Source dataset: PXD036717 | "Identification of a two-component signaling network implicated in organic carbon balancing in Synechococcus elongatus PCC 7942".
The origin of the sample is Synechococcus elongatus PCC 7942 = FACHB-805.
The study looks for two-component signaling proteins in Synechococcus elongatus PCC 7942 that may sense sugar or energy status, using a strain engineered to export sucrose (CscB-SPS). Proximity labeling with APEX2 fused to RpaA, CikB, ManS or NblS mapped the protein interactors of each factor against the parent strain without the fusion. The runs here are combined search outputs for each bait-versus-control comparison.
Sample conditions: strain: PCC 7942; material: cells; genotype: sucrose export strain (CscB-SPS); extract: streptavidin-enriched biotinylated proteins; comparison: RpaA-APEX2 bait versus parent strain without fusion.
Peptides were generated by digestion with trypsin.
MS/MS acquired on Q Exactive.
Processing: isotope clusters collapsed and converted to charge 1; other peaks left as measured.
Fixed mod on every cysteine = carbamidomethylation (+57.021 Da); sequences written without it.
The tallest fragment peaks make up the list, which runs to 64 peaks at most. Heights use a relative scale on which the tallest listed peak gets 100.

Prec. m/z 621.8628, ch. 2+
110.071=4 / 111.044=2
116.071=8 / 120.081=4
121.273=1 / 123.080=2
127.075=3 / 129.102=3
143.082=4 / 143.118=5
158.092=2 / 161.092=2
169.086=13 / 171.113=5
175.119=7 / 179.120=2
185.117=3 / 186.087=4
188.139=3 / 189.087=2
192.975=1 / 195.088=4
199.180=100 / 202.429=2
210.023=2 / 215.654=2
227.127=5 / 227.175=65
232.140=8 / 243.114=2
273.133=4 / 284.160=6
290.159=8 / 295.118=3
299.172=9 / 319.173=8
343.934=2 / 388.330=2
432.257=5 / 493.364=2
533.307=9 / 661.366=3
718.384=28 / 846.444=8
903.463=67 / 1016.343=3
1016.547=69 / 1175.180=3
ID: IILGQGQTLSGR, near certain
PTMs: none
Precursor error: +1.5 ppm
Intensity explained: 79%
Cleavages seen: 10 of 11
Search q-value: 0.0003
Interpreted peaks: int LG-CO = 143.12; y1-NH3 = 158.09; int LG = 171.11; y1 = 175.12; int GQ = 186.09; a2 = 199.18; b2 = 227.18; y2 = 232.14; int LGQ = 299.17; y3 = 319.17; y4 = 432.26; y5 = 533.31; y6 = 661.37; y7 = 718.38; y8 = 846.44; y9 = 903.46; y10 = 1016.55